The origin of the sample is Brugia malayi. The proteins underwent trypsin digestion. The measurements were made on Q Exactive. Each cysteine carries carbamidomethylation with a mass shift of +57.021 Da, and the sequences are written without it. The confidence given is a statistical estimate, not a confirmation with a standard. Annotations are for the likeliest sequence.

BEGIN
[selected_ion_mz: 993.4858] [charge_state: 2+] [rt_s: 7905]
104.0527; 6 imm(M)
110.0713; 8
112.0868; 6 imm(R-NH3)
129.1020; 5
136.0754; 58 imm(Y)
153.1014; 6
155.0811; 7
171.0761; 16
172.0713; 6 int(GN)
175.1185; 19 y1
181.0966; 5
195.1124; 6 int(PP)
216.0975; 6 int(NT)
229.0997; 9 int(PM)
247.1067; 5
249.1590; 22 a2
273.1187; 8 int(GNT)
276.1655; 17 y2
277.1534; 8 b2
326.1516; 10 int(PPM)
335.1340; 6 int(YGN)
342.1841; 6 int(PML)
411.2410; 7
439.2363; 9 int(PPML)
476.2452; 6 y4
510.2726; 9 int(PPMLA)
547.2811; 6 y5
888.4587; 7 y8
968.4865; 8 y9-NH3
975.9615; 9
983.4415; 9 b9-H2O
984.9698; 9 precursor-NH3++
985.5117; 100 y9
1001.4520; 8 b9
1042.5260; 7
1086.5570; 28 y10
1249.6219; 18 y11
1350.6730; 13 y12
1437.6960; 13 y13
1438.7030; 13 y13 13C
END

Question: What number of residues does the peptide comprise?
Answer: 18 residues in total.

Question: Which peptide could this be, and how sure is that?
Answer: IYGNTSTYTPPMLAAETR, firm

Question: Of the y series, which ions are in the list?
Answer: y1, y2, y4, y5, y8, y9, y10, y11, y12 and y13.

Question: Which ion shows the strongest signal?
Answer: Identity of m/z 985.5117: y9 - the last 9 residues (PPMLAAETR), charge 1+.

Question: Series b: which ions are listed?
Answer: b2 and b9.